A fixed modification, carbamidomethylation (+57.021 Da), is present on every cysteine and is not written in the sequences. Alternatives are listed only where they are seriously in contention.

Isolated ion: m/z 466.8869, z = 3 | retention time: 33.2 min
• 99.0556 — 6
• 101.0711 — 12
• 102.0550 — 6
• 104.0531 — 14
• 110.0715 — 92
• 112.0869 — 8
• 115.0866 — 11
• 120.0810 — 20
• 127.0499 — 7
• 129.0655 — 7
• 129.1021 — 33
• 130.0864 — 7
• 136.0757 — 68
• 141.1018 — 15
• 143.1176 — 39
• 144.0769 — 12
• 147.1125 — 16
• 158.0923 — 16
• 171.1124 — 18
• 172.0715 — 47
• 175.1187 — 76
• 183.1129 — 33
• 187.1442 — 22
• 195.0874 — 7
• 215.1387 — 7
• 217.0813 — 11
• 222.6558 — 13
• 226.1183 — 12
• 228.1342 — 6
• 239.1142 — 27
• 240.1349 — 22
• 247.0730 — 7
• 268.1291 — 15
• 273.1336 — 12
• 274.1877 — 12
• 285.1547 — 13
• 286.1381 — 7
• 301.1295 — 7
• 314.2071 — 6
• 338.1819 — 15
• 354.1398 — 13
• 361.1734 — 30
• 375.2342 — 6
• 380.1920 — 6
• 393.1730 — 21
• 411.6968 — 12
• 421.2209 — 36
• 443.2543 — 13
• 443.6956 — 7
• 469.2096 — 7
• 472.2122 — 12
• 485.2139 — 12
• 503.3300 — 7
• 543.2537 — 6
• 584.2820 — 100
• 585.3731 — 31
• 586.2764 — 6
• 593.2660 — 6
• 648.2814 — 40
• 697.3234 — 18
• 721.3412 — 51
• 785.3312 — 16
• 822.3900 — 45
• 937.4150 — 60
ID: INGLDTHYM[+15.9949]YR
Match confidence: 99%
Modifications: oxidation on M9 | Bonds covered: 8 of 10
Peak identities: 175.1187 [y1 +R], 338.1819 [y2 +Y], 485.2139 [y3 +M[+15.9949]], 648.2814 [y4 +Y], 785.3312 [y5 +H], 393.1730 [y5^2+], 443.6956 [y6^2+ +T], 228.1342 [b2 +IN], 285.1547 [b3 +G], 158.0923 [y1-NH3], 421.2209 [y3-CH4SO], 584.2820 [y4-CH4SO], 721.3412 [y5-CH4SO], 361.1734 [y5-CH4SO^2+], 822.3900 [y6-CH4SO], 411.6968 [y6-CH4SO^2+], 937.4150 [y7-CH4SO], 268.1291 [b3-NH3], 286.1381 [internal GLD], 354.1398 [internal DTH], 104.0531 [Imm-M], 110.0715 [Imm-H], 112.0869 [Imm-R-NH3], 136.0757 [Imm-Y]

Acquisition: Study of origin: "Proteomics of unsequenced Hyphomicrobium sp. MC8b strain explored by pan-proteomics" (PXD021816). The sample analysed here came from Hyphomicrobium sp. MC8b. Recorded for this sample: strain: MC8b; material: cells; medium: mineral minimal medium; time: exponential phase; genome: PRJEB40967. The digesting enzyme was trypsin. Instrument = Q Exactive HF.